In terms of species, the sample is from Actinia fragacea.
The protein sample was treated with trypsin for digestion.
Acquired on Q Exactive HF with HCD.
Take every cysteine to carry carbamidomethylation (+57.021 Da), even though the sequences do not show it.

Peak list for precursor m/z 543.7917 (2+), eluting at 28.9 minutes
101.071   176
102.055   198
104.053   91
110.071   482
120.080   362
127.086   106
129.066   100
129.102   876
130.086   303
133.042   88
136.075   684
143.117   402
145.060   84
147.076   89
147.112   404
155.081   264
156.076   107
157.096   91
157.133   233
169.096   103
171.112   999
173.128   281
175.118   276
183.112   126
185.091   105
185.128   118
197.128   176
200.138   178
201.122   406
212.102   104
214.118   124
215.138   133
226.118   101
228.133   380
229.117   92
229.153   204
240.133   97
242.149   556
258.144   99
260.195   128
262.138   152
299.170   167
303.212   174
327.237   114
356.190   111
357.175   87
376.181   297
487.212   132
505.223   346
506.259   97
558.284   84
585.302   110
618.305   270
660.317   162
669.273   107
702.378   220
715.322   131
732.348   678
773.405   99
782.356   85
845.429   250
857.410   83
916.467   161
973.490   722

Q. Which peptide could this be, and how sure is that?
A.
1. IGAINIENDK (confidence 0.99)

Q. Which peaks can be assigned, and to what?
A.
imm. E 102.055
y1-H2O 129.102
y1-NH3 130.086
a2 143.117
y1 147.112
b2 171.112
b3 242.149
y2 262.138
int(AIN) 299.170
int(GAIN) 356.190
int(NIE) 357.175
y3 376.181
y4-H2O 487.212
y4 505.223
y5 618.305
y6-NH3 715.322
y6 732.348
y7 845.429
y8 916.467
y9 973.490

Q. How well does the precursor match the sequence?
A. The calculated m/z comes out at 543.7931, for an error of -2.6 ppm.